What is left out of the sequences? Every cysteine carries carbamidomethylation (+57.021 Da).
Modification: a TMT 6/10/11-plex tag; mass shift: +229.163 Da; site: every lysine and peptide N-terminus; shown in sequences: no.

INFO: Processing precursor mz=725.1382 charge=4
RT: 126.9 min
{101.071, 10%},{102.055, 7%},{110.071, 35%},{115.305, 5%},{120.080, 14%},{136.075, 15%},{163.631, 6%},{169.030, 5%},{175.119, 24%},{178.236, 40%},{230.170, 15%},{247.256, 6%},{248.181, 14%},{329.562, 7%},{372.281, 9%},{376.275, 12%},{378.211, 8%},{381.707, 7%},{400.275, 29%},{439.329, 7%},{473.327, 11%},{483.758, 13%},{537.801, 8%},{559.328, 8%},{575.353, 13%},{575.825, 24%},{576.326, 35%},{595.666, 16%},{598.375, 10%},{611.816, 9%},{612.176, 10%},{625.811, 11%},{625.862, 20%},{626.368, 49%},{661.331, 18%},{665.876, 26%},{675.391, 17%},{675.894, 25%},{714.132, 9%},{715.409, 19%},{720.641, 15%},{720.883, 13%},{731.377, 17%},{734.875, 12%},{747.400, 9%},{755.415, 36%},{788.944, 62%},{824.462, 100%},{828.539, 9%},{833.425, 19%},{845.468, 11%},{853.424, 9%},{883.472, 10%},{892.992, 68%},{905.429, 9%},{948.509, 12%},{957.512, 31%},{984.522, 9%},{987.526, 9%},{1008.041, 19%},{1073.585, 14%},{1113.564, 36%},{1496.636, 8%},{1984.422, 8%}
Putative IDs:
* GLPEEQTEHAFVNVLTRGDLSSIR, near certain
Modified residues: only the fixed ones
Monoisotopic mass: 2896.5246 Da
Mass error: -0.3 ppm
Cleavages seen: 13 of 23
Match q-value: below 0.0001
Protein: Fatty acid synthase (FASN, A0ABI7YDG3)
Location: 1677-1700
Organism: Felis catus
Precursor neutral mass: 2896.524 Da
Order taken from the database: G1-L2, P3-E4, N13-R17, G18-D19, L20-I23
Ion assignments: 175.119 -> y1, 575.353 -> y5, 747.400 -> y7, 665.876 -> y12++, 715.409 -> y13++, 788.944 -> y14++, 824.462 -> y15++, 892.992 -> y16++, 595.666 -> y16+++, 957.512 -> y17++, 1008.041 -> y18++, 833.425 -> y22+++, 400.275 -> b2, 626.368 -> b4, 755.415 -> b5, 883.472 -> b6, 984.522 -> b7, 1113.564 -> b8, 625.811 -> b9++, 661.331 -> b10++, 734.875 -> b11++, 987.526 -> y9-NH3, 948.509 -> y17-H2O++, 372.281 -> a2, 598.375 -> a4, 720.641 -> prec-H2O++++, 720.883 -> prec-NH3++++, 101.071 -> imm. Q, 102.055 -> imm. E, 110.071 -> imm. H, 120.080 -> imm. F, 230.170 -> intact tag

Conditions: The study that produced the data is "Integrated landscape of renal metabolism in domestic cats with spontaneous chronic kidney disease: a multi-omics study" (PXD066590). Origin (species): Felis catus. Conditions of this sample: material: kidney medulla. Digestion protease: trypsin. Spectrometer: Orbitrap Fusion Lumos.